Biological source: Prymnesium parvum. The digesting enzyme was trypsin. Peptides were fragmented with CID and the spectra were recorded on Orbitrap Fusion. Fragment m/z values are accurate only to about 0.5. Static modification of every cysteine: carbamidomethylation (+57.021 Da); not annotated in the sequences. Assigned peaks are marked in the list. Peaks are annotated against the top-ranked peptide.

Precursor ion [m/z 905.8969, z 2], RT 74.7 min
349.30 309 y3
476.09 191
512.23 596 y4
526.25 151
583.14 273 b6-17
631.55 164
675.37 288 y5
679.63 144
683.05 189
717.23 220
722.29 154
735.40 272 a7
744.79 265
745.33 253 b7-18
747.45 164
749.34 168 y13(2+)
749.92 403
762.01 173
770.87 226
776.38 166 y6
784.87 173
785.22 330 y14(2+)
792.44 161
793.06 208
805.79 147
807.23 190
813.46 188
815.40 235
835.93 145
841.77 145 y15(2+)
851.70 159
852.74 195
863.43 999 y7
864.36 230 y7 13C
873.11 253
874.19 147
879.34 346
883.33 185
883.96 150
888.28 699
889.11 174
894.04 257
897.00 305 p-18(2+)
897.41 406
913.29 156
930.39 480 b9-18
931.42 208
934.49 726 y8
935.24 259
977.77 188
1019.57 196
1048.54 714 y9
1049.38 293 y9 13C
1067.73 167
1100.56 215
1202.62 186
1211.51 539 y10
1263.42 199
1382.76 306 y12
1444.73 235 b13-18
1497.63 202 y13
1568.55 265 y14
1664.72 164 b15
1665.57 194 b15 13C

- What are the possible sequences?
  ELADGNYNASTYYMAK (0.99)

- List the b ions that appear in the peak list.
  b15.

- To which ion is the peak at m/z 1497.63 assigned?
  m/z: 1497.63 | Ion: y13 | Description: the last 13 residues (DGNYNASTYYMAK), charge 1+